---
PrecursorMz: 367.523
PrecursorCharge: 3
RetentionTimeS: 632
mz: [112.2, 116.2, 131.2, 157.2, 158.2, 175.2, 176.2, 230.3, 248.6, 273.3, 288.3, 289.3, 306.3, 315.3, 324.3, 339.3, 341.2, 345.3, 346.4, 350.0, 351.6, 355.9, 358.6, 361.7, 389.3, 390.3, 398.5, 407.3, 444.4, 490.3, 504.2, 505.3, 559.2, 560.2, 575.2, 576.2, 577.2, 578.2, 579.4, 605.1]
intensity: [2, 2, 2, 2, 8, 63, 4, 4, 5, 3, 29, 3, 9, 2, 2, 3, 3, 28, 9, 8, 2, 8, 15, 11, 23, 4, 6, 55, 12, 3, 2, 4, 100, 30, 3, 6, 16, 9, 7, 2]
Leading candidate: [TMT6plex]-HEDSDIR
Probability: 98%
Modifications: a TMT 6/10/11-plex tag on the N-terminus
Calculated monoisotopic mass: 1099.5461 Da
Backbone bonds with an ion: 4 of 6
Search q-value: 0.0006
From protein: Beta-glucuronidase (Gusb, P12265)
Residues: 347-353
Measured neutral mass: 1099.547 Da
Ions assigned: 175.2 is y_1; 288.3 is y_2; 306.3 is b_3²⁺; 339.3 is a_1; 361.7 is p-H2O³⁺; 407.3 is b_5²⁺; 490.3 is y_4; 605.1 is y_5

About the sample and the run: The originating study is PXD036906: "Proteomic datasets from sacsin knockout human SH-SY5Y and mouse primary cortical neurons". Species of origin: Mus musculus. For digestion, trypsin was used. Ions fragmented via CID. Expect fragment mass errors of up to 0.5 m/z.